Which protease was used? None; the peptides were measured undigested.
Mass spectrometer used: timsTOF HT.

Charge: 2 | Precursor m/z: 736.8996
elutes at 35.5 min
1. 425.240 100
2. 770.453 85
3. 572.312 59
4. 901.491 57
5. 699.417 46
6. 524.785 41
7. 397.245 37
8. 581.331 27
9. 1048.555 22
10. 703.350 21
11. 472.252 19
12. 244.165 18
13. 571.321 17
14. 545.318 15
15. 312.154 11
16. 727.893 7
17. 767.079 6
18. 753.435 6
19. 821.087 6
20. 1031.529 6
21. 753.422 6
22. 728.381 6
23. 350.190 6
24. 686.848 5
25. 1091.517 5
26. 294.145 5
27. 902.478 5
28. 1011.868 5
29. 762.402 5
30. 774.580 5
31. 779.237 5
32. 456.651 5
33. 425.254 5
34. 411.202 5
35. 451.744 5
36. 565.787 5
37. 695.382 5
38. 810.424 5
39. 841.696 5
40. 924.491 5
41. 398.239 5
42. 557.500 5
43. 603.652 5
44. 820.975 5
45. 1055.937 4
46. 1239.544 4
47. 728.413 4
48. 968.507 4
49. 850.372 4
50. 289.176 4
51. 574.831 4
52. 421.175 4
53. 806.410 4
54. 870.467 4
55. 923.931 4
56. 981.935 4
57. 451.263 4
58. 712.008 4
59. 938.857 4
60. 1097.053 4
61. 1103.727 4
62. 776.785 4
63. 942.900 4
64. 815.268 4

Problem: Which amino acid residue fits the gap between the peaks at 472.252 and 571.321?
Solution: The two peaks differ by 99.069; this matches valine (V), residue mass 99.068.

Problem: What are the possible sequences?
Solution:
  (-17.03)-QSILFMAKVNNPK	near certain, 99%

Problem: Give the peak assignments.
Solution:
425.240  b4
770.453  y7
572.312  b5
901.491  y8
699.417  y6
524.785  y9 2+
397.245  a4
581.331  y10 2+
1048.555  y9
703.350  b6
472.252  y4
244.165  y2
571.321  y5
312.154  b3
727.893  precursor-H2O 2+
1031.529  y9-NH3
753.422  y7-NH3
728.381  precursor-NH3 2+
294.145  b3-H2O
902.478  b8
451.744  b8 2+

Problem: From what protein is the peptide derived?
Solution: Serine protease inhibitor A3K (Serpina3k, P07759), residues 406 to 418.